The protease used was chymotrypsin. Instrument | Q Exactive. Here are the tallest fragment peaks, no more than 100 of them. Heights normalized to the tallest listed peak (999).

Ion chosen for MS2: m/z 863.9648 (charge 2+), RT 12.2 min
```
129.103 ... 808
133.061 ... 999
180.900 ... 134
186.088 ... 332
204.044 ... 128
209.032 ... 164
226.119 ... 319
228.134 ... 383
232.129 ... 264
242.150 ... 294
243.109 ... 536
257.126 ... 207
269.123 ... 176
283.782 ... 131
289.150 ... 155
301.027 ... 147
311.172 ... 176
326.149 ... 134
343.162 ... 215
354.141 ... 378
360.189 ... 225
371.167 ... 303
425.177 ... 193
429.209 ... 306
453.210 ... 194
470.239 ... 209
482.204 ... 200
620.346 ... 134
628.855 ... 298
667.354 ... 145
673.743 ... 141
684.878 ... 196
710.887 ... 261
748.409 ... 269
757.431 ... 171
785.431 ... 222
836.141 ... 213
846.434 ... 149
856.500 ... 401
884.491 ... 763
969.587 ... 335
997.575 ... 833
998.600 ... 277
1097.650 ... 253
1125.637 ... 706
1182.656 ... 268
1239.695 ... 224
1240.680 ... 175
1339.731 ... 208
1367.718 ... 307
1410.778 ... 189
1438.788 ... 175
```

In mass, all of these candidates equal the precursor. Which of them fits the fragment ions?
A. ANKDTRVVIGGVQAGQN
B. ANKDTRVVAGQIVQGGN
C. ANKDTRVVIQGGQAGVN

Choice C (ANKDTRVVIQGGQAGVN). b and y ions matched in the spectrum: 6 for A, 5 for B and 16 for C.

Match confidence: 99%
Marked peaks: {"y_1+": 133.061, "b_2+": 186.088, "internal AGV": 228.134, "y_2+": 232.129, "internal IQ": 242.150, "internal QGG": 243.109, "internal GQA": 257.126, "y_3+": 289.150, "y_4-NH3+": 343.162, "y_4+": 360.189, "internal QGGQ": 371.167, "b_4+": 429.209, "b_12++": 620.346, "b_14-H2O++": 710.887, "b_15++": 748.409, "a_7+": 757.431, "b_7+": 785.431, "a_8+": 856.500, "b_8+": 884.491, "a_9+": 969.587, "b_9+": 997.575, "a_10+": 1097.650, "b_10+": 1125.637, "b_11+": 1182.656, "b_12+": 1239.695, "b_13+": 1367.718, "a_14+": 1410.778, "b_14+": 1438.788}